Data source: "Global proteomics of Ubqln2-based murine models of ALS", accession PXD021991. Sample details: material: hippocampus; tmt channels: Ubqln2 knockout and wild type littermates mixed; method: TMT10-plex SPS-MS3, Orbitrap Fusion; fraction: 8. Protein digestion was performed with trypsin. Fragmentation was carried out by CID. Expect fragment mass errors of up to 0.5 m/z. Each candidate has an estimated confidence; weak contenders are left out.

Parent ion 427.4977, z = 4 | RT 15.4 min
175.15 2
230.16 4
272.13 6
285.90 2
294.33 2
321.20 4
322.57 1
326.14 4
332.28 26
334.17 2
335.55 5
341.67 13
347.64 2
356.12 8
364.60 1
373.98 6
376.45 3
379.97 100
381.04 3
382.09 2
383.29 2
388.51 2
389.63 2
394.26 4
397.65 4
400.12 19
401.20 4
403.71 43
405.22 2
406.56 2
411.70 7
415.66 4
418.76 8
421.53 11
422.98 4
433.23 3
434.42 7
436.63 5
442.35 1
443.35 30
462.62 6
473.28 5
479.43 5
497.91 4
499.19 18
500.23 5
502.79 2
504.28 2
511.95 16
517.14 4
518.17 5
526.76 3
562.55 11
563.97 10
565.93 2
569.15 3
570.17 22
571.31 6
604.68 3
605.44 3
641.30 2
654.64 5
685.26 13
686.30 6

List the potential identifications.
- (tmt)-K(tmt)GPGSHDAVQPR (0.99)

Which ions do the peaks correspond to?
y2 = 272.13 | b6+++ = 341.67 | b7+++ = 379.97 | y3 = 400.12 | y3 iso1 = 401.20 | b8+++ = 403.71 | y7++ = 411.70 | b5++ = 443.35 | y4 = 499.19 | y4 iso1 = 500.23 | b6++ = 511.95 | y5 = 570.17 | y5 iso1 = 571.31 | y6 = 685.26 | y6 iso1 = 686.30

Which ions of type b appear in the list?
b5, b6, b7 and b8.

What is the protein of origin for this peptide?
RalBP1-associated Eps domain-containing protein 1 (Reps1, O54916, Mus musculus), residues 141 to 152.

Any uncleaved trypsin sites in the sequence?
Missed after K1; count 1.